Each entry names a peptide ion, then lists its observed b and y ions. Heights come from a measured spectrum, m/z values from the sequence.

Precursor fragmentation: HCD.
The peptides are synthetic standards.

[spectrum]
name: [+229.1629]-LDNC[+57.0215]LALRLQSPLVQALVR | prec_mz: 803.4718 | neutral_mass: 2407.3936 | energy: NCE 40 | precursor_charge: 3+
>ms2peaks
(175.119 100.00%) [y1];
(274.187 9.20%) [y2];
(343.254 28.74%) [b1];
(387.271 8.04%) [y3];
(458.281 48.27%) [b2];
(572.324 13.79%) [b3];
(586.367 16.09%) [y5];
(593.334 20.69%) [b8++];
(685.436 12.65%) [y6];
(713.906 24.13%) [b10++];
(732.355 48.27%) [b4];
(757.422 48.27%) [b11++];
(782.488 6.90%) [y14++];
(845.439 29.88%) [b5];
(862.490 68.95%) [b13++];
(895.572 63.23%) [y8];
(912.024 40.23%) [b14++];
(916.476 55.18%) [b6];
(976.053 89.65%) [b15++];
(982.604 45.97%) [y9];
(1011.572 28.74%) [b16++];
(1029.560 17.24%) [b7];
(1033.581 20.69%) [y18++];
(1068.114 6.90%) [b17++];
(1110.663 28.74%) [y10];
(1223.747 34.47%) [y11]

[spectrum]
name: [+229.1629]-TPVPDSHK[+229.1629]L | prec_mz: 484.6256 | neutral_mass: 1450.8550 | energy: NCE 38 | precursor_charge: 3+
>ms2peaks
(313.713 35.01%) [y3++];
(331.218 81.98%) [b1];
(357.229 31.01%) [y4++];
(414.742 4.00%) [y5++];
(428.271 4.00%) [b2];
(463.269 25.00%) [y6++];
(482.258 4.00%) [b7++];
(489.360 100.00%) [y2];
(527.339 89.01%) [b3];
(561.329 2.00%) [y8++];
(626.419 16.00%) [y3];
(713.451 13.00%) [y4];
(739.419 42.99%) [b5];
(826.451 22.00%) [b6];
(828.478 11.00%) [y5];
(925.530 13.00%) [y6]

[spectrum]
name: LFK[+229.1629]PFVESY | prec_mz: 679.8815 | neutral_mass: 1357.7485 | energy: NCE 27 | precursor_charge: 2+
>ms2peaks
(182.081 17.00%) [y1];
(261.160 3.00%) [b2];
(269.113 23.00%) [y2];
(398.156 5.00%) [y3];
(431.773 4.00%) [b5++];
(481.307 15.00%) [b6++];
(497.224 2.00%) [y4];
(545.829 16.00%) [b7++];
(549.805 3.00%) [y7++];
(589.345 12.00%) [b8++];
(618.418 100.00%) [b3];
(741.345 36.01%) [y6];
(862.539 16.00%) [b5];
(961.607 27.00%) [b6];
(1090.650 21.00%) [b7];
(1098.603 10.00%) [y7];
(1177.682 2.00%) [b8]

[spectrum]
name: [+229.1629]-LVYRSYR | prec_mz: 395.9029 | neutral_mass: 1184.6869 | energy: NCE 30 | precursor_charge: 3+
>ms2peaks
(175.119 52.98%) [y1];
(213.111 3.00%) [y3++];
(291.161 4.00%) [y4++];
(338.182 18.01%) [y2];
(343.254 87.99%) [b1];
(372.693 6.00%) [y5++];
(381.247 36.01%) [b4++];
(422.227 27.00%) [y6++];
(424.763 22.00%) [b5++];
(425.214 70.02%) [y3];
(442.323 100.00%) [b2];
(506.295 29.00%) [b6++];
(605.386 18.99%) [b3];
(843.447 3.00%) [y6]

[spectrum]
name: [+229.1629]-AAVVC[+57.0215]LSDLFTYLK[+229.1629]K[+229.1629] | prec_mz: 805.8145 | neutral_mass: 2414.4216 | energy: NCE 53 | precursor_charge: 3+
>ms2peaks
(301.207 64.01%) [b1];
(372.244 100.00%) [b2];
(376.276 15.00%) [y1];
(471.313 85.01%) [b3];
(570.381 37.01%) [b4];
(730.412 14.00%) [b5];
(733.534 2.00%) [y2];
(843.496 2.00%) [b6];
(846.618 1.00%) [y3];
(930.528 1.00%) [b7];
(1045.555 7.00%) [b8]

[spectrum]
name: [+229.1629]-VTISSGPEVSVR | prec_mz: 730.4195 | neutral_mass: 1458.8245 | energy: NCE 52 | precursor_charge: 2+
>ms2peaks
(175.119 100.00%) [y1];
(274.187 11.00%) [y2];
(329.239 81.01%) [b1];
(361.219 14.00%) [y3];
(430.286 75.98%) [b2];
(460.288 25.00%) [y4];
(543.370 24.00%) [b3];
(630.402 18.99%) [b4];
(717.434 13.00%) [b5];
(743.405 4.00%) [y7];
(774.456 29.00%) [b6];
(1000.551 5.00%) [b8]

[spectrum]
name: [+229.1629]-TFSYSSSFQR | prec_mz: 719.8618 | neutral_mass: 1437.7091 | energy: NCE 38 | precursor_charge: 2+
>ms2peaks
(175.119 100.00%) [y1];
(303.178 11.00%) [y2];
(331.218 60.99%) [b1];
(450.246 4.00%) [y3];
(478.286 25.00%) [b2];
(565.318 41.99%) [b3];
(624.310 10.00%) [y5];
(711.342 35.01%) [y6];
(728.382 28.00%) [b4];
(815.414 21.00%) [b5];
(874.405 13.00%) [y7];
(902.446 16.00%) [b6];
(961.437 24.00%) [y8];
(989.478 22.00%) [b7];
(1108.506 26.00%) [y9];
(1136.546 6.00%) [b8];
(1264.605 12.00%) [b9]

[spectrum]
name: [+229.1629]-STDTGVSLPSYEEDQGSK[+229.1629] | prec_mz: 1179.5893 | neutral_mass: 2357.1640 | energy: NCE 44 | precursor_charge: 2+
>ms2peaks
(317.202 28.00%) [b1];
(376.276 23.00%) [y1];
(418.250 12.00%) [b2];
(463.308 15.00%) [y2];
(520.329 24.00%) [y3];
(533.277 100.00%) [b3];
(634.325 26.00%) [b4];
(648.388 24.00%) [y4];
(691.346 77.98%) [b5];
(763.415 14.00%) [y5];
(790.414 36.01%) [b6];
(877.446 37.01%) [b7];
(892.457 6.00%) [y6];
(990.531 8.00%) [b8];
(1021.500 5.00%) [y7];
(1184.563 2.00%) [y8];
(1271.595 2.00%) [y9];
(1368.648 8.00%) [y10]

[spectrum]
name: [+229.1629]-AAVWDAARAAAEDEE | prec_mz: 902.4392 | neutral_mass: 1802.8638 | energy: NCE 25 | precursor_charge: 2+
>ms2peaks
(301.207 12.00%) [b1];
(372.244 12.00%) [b2];
(392.130 2.00%) [y3];
(471.313 17.00%) [b3];
(521.173 1.00%) [y4];
(535.801 6.00%) [b8++];
(571.319 4.00%) [b9++];
(592.210 3.00%) [y5];
(606.838 5.00%) [b10++];
(642.357 4.00%) [b11++];
(657.392 5.00%) [b4];
(706.878 23.00%) [b12++];
(734.284 2.00%) [y7];
(764.391 100.00%) [b13++];
(772.419 50.98%) [b5];
(828.913 29.00%) [b14++];
(843.456 2.00%) [b6];
(914.493 2.00%) [b7];
(961.422 2.00%) [y9];
(1032.459 26.00%) [y10];
(1070.594 1.00%) [b8];
(1147.486 3.00%) [y11];
(1333.566 4.00%) [y12];
(1432.634 1.00%) [y13];
(1503.671 1.00%) [y14]